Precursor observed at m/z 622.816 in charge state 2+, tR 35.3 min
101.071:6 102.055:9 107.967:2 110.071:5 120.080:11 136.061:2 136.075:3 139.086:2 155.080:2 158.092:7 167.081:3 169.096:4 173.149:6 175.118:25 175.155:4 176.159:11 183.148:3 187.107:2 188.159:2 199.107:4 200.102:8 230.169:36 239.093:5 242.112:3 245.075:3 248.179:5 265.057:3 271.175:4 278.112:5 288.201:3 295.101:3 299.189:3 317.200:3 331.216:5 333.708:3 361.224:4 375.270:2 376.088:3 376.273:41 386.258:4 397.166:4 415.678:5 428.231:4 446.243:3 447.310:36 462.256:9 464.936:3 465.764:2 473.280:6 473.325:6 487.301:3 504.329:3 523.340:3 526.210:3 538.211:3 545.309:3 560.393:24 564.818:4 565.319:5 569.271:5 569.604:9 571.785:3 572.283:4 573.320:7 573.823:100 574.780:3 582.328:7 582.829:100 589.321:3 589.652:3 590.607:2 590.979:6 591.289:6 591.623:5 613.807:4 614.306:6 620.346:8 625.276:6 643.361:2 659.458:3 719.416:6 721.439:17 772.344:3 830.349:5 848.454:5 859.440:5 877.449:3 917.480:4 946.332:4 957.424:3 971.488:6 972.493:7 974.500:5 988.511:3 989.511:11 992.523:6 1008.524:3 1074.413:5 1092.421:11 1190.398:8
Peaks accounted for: [(175.118, "y1 +R"), (288.201, "y2 +L"), (473.280, "y4 +GQ"), (620.346, "y5 +F"), (719.416, "y6 +V"), (848.454, "y7 +E"), (397.166, "b1 +[TMT6plex]-S[Phospho]"), (526.210, "b2 +E"), (625.276, "b3 +V"), (772.344, "b4 +F"), (957.424, "b6 +GQ"), (158.092, "y1-NH3"), (271.175, "y2-NH3"), (428.231, "b2-H3PO4"), (859.440, "b6-H3PO4"), (573.823, "parent-H3PO4 2+"), (613.807, "parent-H2O 2+"), (101.071, "immonium Q"), (102.055, "immonium E"), (120.080, "immonium F"), (230.169, "intact tag")]
Match: [TMT6plex]-S[Phospho]EVFGQLR
Estimated confidence: almost certain
Alternative assignments: none in contention
Chemical formula: C49[13C]4H87N13[15N]O18P
Calculated monoisotopic mass: 1243.6165 Da
Explained intensity: 32%
Neutral mass: 1243.617 Da
Residues whose order the peaks leave open: G5-Q6

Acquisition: The sample originates from Danio rerio. Experimental condition: material: liver; extract: IMAC phosphopeptide enrichment; tmt mix: wild type and elovl6 knockout livers. Proteins were proteolysed with trypsin. Instrument and fragmentation method: Q Exactive Plus, HCD.